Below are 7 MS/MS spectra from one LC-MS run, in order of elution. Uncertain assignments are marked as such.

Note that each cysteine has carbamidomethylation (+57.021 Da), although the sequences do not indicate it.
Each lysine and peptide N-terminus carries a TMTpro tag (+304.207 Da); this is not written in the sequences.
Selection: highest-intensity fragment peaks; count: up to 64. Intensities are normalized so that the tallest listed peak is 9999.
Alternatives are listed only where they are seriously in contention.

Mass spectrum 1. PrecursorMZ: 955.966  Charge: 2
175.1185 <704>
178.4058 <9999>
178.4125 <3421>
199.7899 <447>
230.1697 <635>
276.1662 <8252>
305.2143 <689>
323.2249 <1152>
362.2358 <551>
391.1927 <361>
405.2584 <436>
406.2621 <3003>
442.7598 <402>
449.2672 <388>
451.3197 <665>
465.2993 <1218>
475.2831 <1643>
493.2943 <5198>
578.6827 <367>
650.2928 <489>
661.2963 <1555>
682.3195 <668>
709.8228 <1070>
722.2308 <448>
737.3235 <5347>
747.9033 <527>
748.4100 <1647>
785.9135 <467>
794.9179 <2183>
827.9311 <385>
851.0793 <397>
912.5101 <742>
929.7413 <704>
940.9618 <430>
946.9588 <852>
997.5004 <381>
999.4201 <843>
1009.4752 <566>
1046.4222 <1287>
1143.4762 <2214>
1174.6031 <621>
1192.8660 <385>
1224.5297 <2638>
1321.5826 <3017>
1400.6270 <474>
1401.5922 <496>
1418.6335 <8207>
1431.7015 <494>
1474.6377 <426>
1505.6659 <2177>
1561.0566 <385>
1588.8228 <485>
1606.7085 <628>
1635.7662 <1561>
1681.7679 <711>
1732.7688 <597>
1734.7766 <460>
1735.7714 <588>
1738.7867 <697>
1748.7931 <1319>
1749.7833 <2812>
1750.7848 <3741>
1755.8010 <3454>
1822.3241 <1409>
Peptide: TSPPPQFDSCVDTR
Estimated probability: 99%
Lower-ranked matches: -
PTMs: only the fixed ones | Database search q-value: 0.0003
Annotated peaks:
175.1185 <704> "y1"
178.4058 <9999> "unassigned"
178.4125 <3421> "unassigned"
199.7899 <447> "unassigned"
230.1697 <635> "unassigned"
276.1662 <8252> "y2"
305.2143 <689> "tag ion"
323.2249 <1152> "unassigned"
362.2358 <551> "unassigned"
391.1927 <361> "y3"
405.2584 <436> "unassigned"
406.2621 <3003> "b1"
442.7598 <402> "unassigned"
449.2672 <388> "unassigned"
451.3197 <665> "unassigned"
465.2993 <1218> "a2"
475.2831 <1643> "b2-H2O"
493.2943 <5198> "b2"
578.6827 <367> "unassigned"
650.2928 <489> "y5"
661.2963 <1555> "y11++"
682.3195 <668> "int(PPPQFD)"
709.8228 <1070> "y12++"
722.2308 <448> "unassigned"
737.3235 <5347> "y6"
747.9033 <527> "unassigned"
748.4100 <1647> "unassigned"
785.9135 <467> "unassigned"
794.9179 <2183> "unassigned"
827.9311 <385> "unassigned"
851.0793 <397> "unassigned"
912.5101 <742> "b6"
929.7413 <704> "unassigned"
940.9618 <430> "unassigned"
946.9588 <852> "parent-H2O++"
997.5004 <381> "unassigned"
999.4201 <843> "y8"
1009.4752 <566> "unassigned"
1046.4222 <1287> "unassigned"
1143.4762 <2214> "unassigned"
1174.6031 <621> "b8"
1192.8660 <385> "unassigned"
1224.5297 <2638> "y10"
1321.5826 <3017> "y11"
1400.6270 <474> "y12-H2O"
1401.5922 <496> "unassigned"
1418.6335 <8207> "y12"
1431.7015 <494> "unassigned"
1474.6377 <426> "unassigned"
1505.6659 <2177> "y13"
1561.0566 <385> "unassigned"
1588.8228 <485> "unassigned"
1606.7085 <628> "unassigned"
1635.7662 <1561> "b12"
1681.7679 <711> "unassigned"
1732.7688 <597> "unassigned"
1734.7766 <460> "unassigned"
1735.7714 <588> "unassigned"
1738.7867 <697> "unassigned"
1748.7931 <1319> "unassigned"
1749.7833 <2812> "unassigned"
1750.7848 <3741> "unassigned"
1755.8010 <3454> "unassigned"
1822.3241 <1409> "unassigned"

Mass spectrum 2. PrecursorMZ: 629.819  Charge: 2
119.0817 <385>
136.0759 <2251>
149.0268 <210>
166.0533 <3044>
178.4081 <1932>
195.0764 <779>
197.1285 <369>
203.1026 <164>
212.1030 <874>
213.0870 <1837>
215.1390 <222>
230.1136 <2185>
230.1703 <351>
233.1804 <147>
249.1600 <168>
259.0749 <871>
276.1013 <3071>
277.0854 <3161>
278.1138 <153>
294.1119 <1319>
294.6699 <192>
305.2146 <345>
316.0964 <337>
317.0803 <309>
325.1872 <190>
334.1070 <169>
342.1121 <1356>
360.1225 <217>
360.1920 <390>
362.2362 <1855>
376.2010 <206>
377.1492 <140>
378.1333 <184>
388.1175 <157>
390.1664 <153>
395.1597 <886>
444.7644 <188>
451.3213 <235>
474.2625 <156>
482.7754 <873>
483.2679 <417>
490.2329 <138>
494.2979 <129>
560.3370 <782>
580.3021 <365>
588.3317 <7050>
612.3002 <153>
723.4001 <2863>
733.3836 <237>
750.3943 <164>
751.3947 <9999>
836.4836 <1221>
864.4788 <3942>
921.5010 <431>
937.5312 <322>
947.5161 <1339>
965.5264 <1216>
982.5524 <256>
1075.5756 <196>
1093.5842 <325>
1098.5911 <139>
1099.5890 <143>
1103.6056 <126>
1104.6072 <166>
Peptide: GPEYLTQM[+15.9949]
Estimated probability: 99%
Lower-ranked matches: -
PTMs: oxidation on M8 | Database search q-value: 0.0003
Annotated peaks:
119.0817 <385> "unassigned"
136.0759 <2251> "imm Y"
149.0268 <210> "unassigned"
166.0533 <3044> "y1"
178.4081 <1932> "unassigned"
195.0764 <779> "unassigned"
197.1285 <369> "int(LT-H2O)"
203.1026 <164> "unassigned"
212.1030 <874> "unassigned"
213.0870 <1837> "unassigned"
215.1390 <222> "int(LT)"
230.1136 <2185> "y2-CH4SO"
230.1703 <351> "unassigned"
233.1804 <147> "unassigned"
249.1600 <168> "unassigned"
259.0749 <871> "unassigned"
276.1013 <3071> "y2-H2O"
277.0854 <3161> "y2-NH3"
278.1138 <153> "unassigned"
294.1119 <1319> "y2"
294.6699 <192> "unassigned"
305.2146 <345> "tag ion"
316.0964 <337> "unassigned"
317.0803 <309> "unassigned"
325.1872 <190> "unassigned"
334.1070 <169> "unassigned"
342.1121 <1356> "unassigned"
360.1225 <217> "unassigned"
360.1920 <390> "unassigned"
362.2362 <1855> "b1"
376.2010 <206> "unassigned"
377.1492 <140> "y3-H2O"
378.1333 <184> "y3-NH3"
388.1175 <157> "unassigned"
390.1664 <153> "int(PEY)"
395.1597 <886> "y3"
444.7644 <188> "unassigned"
451.3213 <235> "unassigned"
474.2625 <156> "unassigned"
482.7754 <873> "unassigned"
483.2679 <417> "unassigned"
490.2329 <138> "y4-H2O"
494.2979 <129> "unassigned"
560.3370 <782> "a3"
580.3021 <365> "unassigned"
588.3317 <7050> "b3"
612.3002 <153> "unassigned"
723.4001 <2863> "a4"
733.3836 <237> "b4-H2O"
750.3943 <164> "unassigned"
751.3947 <9999> "b4"
836.4836 <1221> "a5"
864.4788 <3942> "b5"
921.5010 <431> "unassigned"
937.5312 <322> "a6"
947.5161 <1339> "b6-H2O"
965.5264 <1216> "b6"
982.5524 <256> "unassigned"
1075.5756 <196> "b7-H2O"
1093.5842 <325> "b7"
1098.5911 <139> "unassigned"
1099.5890 <143> "unassigned"
1103.6056 <126> "unassigned"
1104.6072 <166> "unassigned"

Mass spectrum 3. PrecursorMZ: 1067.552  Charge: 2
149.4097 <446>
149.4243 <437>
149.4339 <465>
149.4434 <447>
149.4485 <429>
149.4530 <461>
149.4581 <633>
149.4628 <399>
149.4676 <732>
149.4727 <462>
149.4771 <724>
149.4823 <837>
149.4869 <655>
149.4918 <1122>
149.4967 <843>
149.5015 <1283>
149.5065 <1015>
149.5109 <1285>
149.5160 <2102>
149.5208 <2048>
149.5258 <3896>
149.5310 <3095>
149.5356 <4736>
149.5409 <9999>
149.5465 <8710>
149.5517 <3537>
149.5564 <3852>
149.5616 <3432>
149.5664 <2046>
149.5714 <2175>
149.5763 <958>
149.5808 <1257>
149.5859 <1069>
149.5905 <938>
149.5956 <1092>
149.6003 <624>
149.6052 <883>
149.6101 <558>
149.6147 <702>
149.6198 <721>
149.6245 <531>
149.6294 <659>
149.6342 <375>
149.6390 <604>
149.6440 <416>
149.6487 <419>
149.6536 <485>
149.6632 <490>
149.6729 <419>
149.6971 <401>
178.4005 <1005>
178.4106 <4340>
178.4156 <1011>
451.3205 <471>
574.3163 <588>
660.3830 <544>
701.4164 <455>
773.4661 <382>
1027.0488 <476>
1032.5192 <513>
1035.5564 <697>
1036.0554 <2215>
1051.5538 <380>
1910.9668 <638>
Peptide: M[+15.9949]ADLHTLSEDSYK
Estimated probability: 25%
Lower-ranked matches: -
Annotated peaks:
149.4097 <446> "unassigned"
149.4243 <437> "unassigned"
149.4339 <465> "unassigned"
149.4434 <447> "unassigned"
149.4485 <429> "unassigned"
149.4530 <461> "unassigned"
149.4581 <633> "unassigned"
149.4628 <399> "unassigned"
149.4676 <732> "unassigned"
149.4727 <462> "unassigned"
149.4771 <724> "unassigned"
149.4823 <837> "unassigned"
149.4869 <655> "unassigned"
149.4918 <1122> "unassigned"
149.4967 <843> "unassigned"
149.5015 <1283> "unassigned"
149.5065 <1015> "unassigned"
149.5109 <1285> "unassigned"
149.5160 <2102> "unassigned"
149.5208 <2048> "unassigned"
149.5258 <3896> "unassigned"
149.5310 <3095> "unassigned"
149.5356 <4736> "unassigned"
149.5409 <9999> "unassigned"
149.5465 <8710> "unassigned"
149.5517 <3537> "unassigned"
149.5564 <3852> "unassigned"
149.5616 <3432> "unassigned"
149.5664 <2046> "unassigned"
149.5714 <2175> "unassigned"
149.5763 <958> "unassigned"
149.5808 <1257> "unassigned"
149.5859 <1069> "unassigned"
149.5905 <938> "unassigned"
149.5956 <1092> "unassigned"
149.6003 <624> "unassigned"
149.6052 <883> "unassigned"
149.6101 <558> "unassigned"
149.6147 <702> "unassigned"
149.6198 <721> "unassigned"
149.6245 <531> "unassigned"
149.6294 <659> "unassigned"
149.6342 <375> "unassigned"
149.6390 <604> "unassigned"
149.6440 <416> "unassigned"
149.6487 <419> "unassigned"
149.6536 <485> "unassigned"
149.6632 <490> "unassigned"
149.6729 <419> "unassigned"
149.6971 <401> "unassigned"
178.4005 <1005> "unassigned"
178.4106 <4340> "unassigned"
178.4156 <1011> "unassigned"
451.3205 <471> "y1"
574.3163 <588> "b3-CH4SO"
660.3830 <544> "unassigned"
701.4164 <455> "y3"
773.4661 <382> "unassigned"
1027.0488 <476> "unassigned"
1032.5192 <513> "y6"
1035.5564 <697> "parent-CH4SO++"
1036.0554 <2215> "unassigned"
1051.5538 <380> "unassigned"
1910.9668 <638> "unassigned"

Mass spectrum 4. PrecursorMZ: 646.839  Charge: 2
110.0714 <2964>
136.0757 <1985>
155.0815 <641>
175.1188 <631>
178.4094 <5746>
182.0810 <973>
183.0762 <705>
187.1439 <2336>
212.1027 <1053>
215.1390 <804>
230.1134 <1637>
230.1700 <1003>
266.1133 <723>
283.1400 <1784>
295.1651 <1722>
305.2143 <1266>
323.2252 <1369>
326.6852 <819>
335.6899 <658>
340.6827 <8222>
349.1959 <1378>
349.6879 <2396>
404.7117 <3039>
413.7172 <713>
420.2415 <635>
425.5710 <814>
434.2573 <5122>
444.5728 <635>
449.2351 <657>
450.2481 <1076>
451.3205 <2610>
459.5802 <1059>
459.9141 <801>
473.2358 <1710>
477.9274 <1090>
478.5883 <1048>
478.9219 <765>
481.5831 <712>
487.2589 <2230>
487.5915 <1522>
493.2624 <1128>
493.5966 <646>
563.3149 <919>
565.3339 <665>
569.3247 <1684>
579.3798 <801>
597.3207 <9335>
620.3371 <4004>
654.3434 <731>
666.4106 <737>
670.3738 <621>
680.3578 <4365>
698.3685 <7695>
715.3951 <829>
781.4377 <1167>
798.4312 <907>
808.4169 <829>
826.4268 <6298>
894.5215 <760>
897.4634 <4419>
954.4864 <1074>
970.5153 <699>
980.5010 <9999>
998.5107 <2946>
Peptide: EYTQATIY
Estimated probability: 99%
Lower-ranked matches: -
PTMs: only the fixed ones | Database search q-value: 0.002
Annotated peaks:
110.0714 <2964> "unassigned"
136.0757 <1985> "imm Y"
155.0815 <641> "unassigned"
175.1188 <631> "unassigned"
178.4094 <5746> "unassigned"
182.0810 <973> "y1"
183.0762 <705> "unassigned"
187.1439 <2336> "int(TI-CO)"
212.1027 <1053> "int(TQ-H2O)"
215.1390 <804> "int(TI)"
230.1134 <1637> "int(TQ)"
230.1700 <1003> "unassigned"
266.1133 <723> "unassigned"
283.1400 <1784> "unassigned"
295.1651 <1722> "y2"
305.2143 <1266> "tag ion"
323.2252 <1369> "unassigned"
326.6852 <819> "unassigned"
335.6899 <658> "unassigned"
340.6827 <8222> "unassigned"
349.1959 <1378> "unassigned"
349.6879 <2396> "unassigned"
404.7117 <3039> "unassigned"
413.7172 <713> "unassigned"
420.2415 <635> "unassigned"
425.5710 <814> "unassigned"
434.2573 <5122> "b1"
444.5728 <635> "unassigned"
449.2351 <657> "y4-H2O"
450.2481 <1076> "unassigned"
451.3205 <2610> "unassigned"
459.5802 <1059> "unassigned"
459.9141 <801> "unassigned"
473.2358 <1710> "unassigned"
477.9274 <1090> "unassigned"
478.5883 <1048> "unassigned"
478.9219 <765> "unassigned"
481.5831 <712> "unassigned"
487.2589 <2230> "unassigned"
487.5915 <1522> "unassigned"
493.2624 <1128> "unassigned"
493.5966 <646> "unassigned"
563.3149 <919> "unassigned"
565.3339 <665> "unassigned"
569.3247 <1684> "a2"
579.3798 <801> "unassigned"
597.3207 <9335> "b2"
620.3371 <4004> "unassigned"
654.3434 <731> "unassigned"
666.4106 <737> "unassigned"
670.3738 <621> "a3"
680.3578 <4365> "b3-H2O"
698.3685 <7695> "b3"
715.3951 <829> "unassigned"
781.4377 <1167> "unassigned"
798.4312 <907> "a4"
808.4169 <829> "b4-H2O"
826.4268 <6298> "b4"
894.5215 <760> "unassigned"
897.4634 <4419> "b5"
954.4864 <1074> "unassigned"
970.5153 <699> "a6"
980.5010 <9999> "b6-H2O"
998.5107 <2946> "b6"

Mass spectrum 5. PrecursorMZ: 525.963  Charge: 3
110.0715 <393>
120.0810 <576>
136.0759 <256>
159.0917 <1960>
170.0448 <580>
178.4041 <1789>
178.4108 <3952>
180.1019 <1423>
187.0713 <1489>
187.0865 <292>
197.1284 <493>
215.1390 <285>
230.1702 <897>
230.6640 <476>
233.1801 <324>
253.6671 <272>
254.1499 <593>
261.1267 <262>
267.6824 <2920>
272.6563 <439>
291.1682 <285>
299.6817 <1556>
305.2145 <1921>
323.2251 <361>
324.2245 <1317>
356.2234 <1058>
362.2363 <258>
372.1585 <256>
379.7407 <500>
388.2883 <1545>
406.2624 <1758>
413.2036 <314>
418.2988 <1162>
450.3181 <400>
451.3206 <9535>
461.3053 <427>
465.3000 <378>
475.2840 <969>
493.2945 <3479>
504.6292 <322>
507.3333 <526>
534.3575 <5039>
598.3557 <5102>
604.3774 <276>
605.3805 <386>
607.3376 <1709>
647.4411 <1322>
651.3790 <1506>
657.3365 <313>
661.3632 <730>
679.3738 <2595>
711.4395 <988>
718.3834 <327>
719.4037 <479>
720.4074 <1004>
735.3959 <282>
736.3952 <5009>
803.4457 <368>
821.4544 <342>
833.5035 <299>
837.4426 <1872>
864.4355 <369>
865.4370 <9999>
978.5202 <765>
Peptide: TSWGELM[+15.9949]K
Estimated probability: 99%
Lower-ranked matches: -
PTMs: oxidation on M7 | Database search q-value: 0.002
Annotated peaks:
110.0715 <393> "unassigned"
120.0810 <576> "unassigned"
136.0759 <256> "unassigned"
159.0917 <1960> "imm W"
170.0448 <580> "unassigned"
178.4041 <1789> "unassigned"
178.4108 <3952> "unassigned"
180.1019 <1423> "unassigned"
187.0713 <1489> "int(GE)"
187.0865 <292> "unassigned"
197.1284 <493> "unassigned"
215.1390 <285> "unassigned"
230.1702 <897> "unassigned"
230.6640 <476> "unassigned"
233.1801 <324> "unassigned"
253.6671 <272> "unassigned"
254.1499 <593> "unassigned"
261.1267 <262> "int(LM[+15.9949])"
267.6824 <2920> "y2-CH4SO++"
272.6563 <439> "unassigned"
291.1682 <285> "y2-NH3++"
299.6817 <1556> "y2++"
305.2145 <1921> "tag ion"
323.2251 <361> "unassigned"
324.2245 <1317> "y3-CH4SO++"
356.2234 <1058> "y3++"
362.2363 <258> "unassigned"
372.1585 <256> "unassigned"
379.7407 <500> "unassigned"
388.2883 <1545> "unassigned"
406.2624 <1758> "b1"
413.2036 <314> "unassigned"
418.2988 <1162> "unassigned"
450.3181 <400> "unassigned"
451.3206 <9535> "y1"
461.3053 <427> "unassigned"
465.3000 <378> "a2"
475.2840 <969> "b2-H2O"
493.2945 <3479> "b2"
504.6292 <322> "parent-CH4SO+++"
507.3333 <526> "unassigned"
534.3575 <5039> "y2-CH4SO"
598.3557 <5102> "y2"
604.3774 <276> "unassigned"
605.3805 <386> "unassigned"
607.3376 <1709> "unassigned"
647.4411 <1322> "y3-CH4SO"
651.3790 <1506> "a3"
657.3365 <313> "unassigned"
661.3632 <730> "b3-H2O"
679.3738 <2595> "b3"
711.4395 <988> "y3"
718.3834 <327> "b4-H2O"
719.4037 <479> "unassigned"
720.4074 <1004> "unassigned"
735.3959 <282> "unassigned"
736.3952 <5009> "b4"
803.4457 <368> "unassigned"
821.4544 <342> "unassigned"
833.5035 <299> "y5-CH4SO"
837.4426 <1872> "a5"
864.4355 <369> "unassigned"
865.4370 <9999> "b5"
978.5202 <765> "b6"

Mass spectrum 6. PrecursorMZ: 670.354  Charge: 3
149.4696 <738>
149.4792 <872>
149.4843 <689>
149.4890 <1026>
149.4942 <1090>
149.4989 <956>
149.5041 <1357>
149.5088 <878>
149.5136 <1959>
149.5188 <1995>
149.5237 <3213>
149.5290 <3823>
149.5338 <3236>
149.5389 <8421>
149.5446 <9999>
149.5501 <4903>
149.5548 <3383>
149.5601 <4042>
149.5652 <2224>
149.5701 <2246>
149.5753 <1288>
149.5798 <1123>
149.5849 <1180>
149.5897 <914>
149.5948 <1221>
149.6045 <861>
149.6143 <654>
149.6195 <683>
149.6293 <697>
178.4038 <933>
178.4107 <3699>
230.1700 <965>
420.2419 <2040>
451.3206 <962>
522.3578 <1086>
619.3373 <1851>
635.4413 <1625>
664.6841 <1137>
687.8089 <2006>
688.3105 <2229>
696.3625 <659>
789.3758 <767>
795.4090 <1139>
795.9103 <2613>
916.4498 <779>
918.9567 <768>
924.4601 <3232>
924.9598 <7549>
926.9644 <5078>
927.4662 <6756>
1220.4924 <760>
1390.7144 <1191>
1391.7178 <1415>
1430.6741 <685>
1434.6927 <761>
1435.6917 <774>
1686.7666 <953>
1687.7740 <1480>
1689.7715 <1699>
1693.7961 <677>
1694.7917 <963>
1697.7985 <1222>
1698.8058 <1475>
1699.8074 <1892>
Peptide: DAQPSFSAEDIAK and a sodium ion in place of a proton (+21.982 Da), position not fixed by the fragments
Estimated probability: 40%
Lower-ranked matches: -
Annotated peaks:
149.4696 <738> "unassigned"
149.4792 <872> "unassigned"
149.4843 <689> "unassigned"
149.4890 <1026> "unassigned"
149.4942 <1090> "unassigned"
149.4989 <956> "unassigned"
149.5041 <1357> "unassigned"
149.5088 <878> "unassigned"
149.5136 <1959> "unassigned"
149.5188 <1995> "unassigned"
149.5237 <3213> "unassigned"
149.5290 <3823> "unassigned"
149.5338 <3236> "unassigned"
149.5389 <8421> "unassigned"
149.5446 <9999> "unassigned"
149.5501 <4903> "unassigned"
149.5548 <3383> "unassigned"
149.5601 <4042> "unassigned"
149.5652 <2224> "unassigned"
149.5701 <2246> "unassigned"
149.5753 <1288> "unassigned"
149.5798 <1123> "unassigned"
149.5849 <1180> "unassigned"
149.5897 <914> "unassigned"
149.5948 <1221> "unassigned"
149.6045 <861> "unassigned"
149.6143 <654> "unassigned"
149.6195 <683> "unassigned"
149.6293 <697> "unassigned"
178.4038 <933> "unassigned"
178.4107 <3699> "unassigned"
230.1700 <965> "unassigned"
420.2419 <2040> "b1"
451.3206 <962> "y1"
522.3578 <1086> "y2"
619.3373 <1851> "b3"
635.4413 <1625> "y3"
664.6841 <1137> "parent-NH3+++"
687.8089 <2006> "unassigned"
688.3105 <2229> "unassigned"
696.3625 <659> "unassigned"
789.3758 <767> "unassigned"
795.4090 <1139> "y12++"
795.9103 <2613> "unassigned"
916.4498 <779> "unassigned"
918.9567 <768> "unassigned"
924.4601 <3232> "unassigned"
924.9598 <7549> "unassigned"
926.9644 <5078> "unassigned"
927.4662 <6756> "unassigned"
1220.4924 <760> "unassigned"
1390.7144 <1191> "y10"
1391.7178 <1415> "y10 isotope"
1430.6741 <685> "unassigned"
1434.6927 <761> "unassigned"
1435.6917 <774> "unassigned"
1686.7666 <953> "unassigned"
1687.7740 <1480> "unassigned"
1689.7715 <1699> "unassigned"
1693.7961 <677> "unassigned"
1694.7917 <963> "unassigned"
1697.7985 <1222> "unassigned"
1698.8058 <1475> "unassigned"
1699.8074 <1892> "unassigned"

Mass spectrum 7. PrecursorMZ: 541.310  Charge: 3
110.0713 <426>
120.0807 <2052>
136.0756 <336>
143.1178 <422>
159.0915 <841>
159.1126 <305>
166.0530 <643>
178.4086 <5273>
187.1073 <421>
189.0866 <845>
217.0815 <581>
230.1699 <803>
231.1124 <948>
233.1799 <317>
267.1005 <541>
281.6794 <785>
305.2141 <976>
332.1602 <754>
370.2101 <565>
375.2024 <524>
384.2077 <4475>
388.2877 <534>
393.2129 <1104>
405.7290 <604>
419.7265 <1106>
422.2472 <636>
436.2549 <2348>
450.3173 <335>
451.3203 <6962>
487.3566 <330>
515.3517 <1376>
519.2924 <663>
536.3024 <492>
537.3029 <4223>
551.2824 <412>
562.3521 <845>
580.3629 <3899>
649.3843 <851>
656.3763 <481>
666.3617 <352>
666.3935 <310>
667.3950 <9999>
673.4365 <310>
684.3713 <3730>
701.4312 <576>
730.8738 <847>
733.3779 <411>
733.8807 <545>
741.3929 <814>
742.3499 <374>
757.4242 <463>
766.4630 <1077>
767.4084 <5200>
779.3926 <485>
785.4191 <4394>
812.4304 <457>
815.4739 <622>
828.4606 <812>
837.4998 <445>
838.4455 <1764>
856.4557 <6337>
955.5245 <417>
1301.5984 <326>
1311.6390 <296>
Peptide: MTFTAVSEK
Estimated probability: 99%
Lower-ranked matches: -
PTMs: only the fixed ones | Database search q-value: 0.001
Annotated peaks:
110.0713 <426> "unassigned"
120.0807 <2052> "imm F"
136.0756 <336> "unassigned"
143.1178 <422> "unassigned"
159.0915 <841> "unassigned"
159.1126 <305> "int(VS-CO)"
166.0530 <643> "unassigned"
178.4086 <5273> "unassigned"
187.1073 <421> "int(VS)"
189.0866 <845> "int(SE-CO)"
217.0815 <581> "int(SE)"
230.1699 <803> "unassigned"
231.1124 <948> "unassigned"
233.1799 <317> "unassigned"
267.1005 <541> "unassigned"
281.6794 <785> "y2-H2O++"
305.2141 <976> "tag ion"
332.1602 <754> "unassigned"
370.2101 <565> "unassigned"
375.2024 <524> "unassigned"
384.2077 <4475> "unassigned"
388.2877 <534> "unassigned"
393.2129 <1104> "unassigned"
405.7290 <604> "unassigned"
419.7265 <1106> "unassigned"
422.2472 <636> "unassigned"
436.2549 <2348> "b1"
450.3173 <335> "unassigned"
451.3203 <6962> "y1"
487.3566 <330> "unassigned"
515.3517 <1376> "unassigned"
519.2924 <663> "b2-H2O"
536.3024 <492> "unassigned"
537.3029 <4223> "b2"
551.2824 <412> "unassigned"
562.3521 <845> "y2-H2O"
580.3629 <3899> "y2"
649.3843 <851> "y3-H2O"
656.3763 <481> "a3"
666.3617 <352> "b3-H2O"
666.3935 <310> "unassigned"
667.3950 <9999> "y3"
673.4365 <310> "unassigned"
684.3713 <3730> "b3"
701.4312 <576> "unassigned"
730.8738 <847> "unassigned"
733.3779 <411> "unassigned"
733.8807 <545> "unassigned"
741.3929 <814> "unassigned"
742.3499 <374> "unassigned"
757.4242 <463> "a4"
766.4630 <1077> "y4"
767.4084 <5200> "b4-H2O"
779.3926 <485> "unassigned"
785.4191 <4394> "b4"
812.4304 <457> "unassigned"
815.4739 <622> "unassigned"
828.4606 <812> "a5"
837.4998 <445> "y5"
838.4455 <1764> "b5-H2O"
856.4557 <6337> "b5"
955.5245 <417> "b6"
1301.5984 <326> "unassigned"
1311.6390 <296> "unassigned"

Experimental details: The sample was sourced from Homo sapiens. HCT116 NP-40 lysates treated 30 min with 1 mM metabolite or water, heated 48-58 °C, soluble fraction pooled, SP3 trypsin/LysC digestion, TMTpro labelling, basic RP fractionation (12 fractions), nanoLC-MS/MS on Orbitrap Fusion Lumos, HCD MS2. The sample: strain: HCT116; material: cell lysate; extract: soluble fraction after 48-58 °C heat gradient; multiplexed treatments: water control, O-acetyl-ADP-ribose, ADP-ribose, nicotinamide, NAD, AMP (1 mM each). Enzyme: trypsin. Data were collected with HCD fragmentation on Orbitrap Fusion Lumos.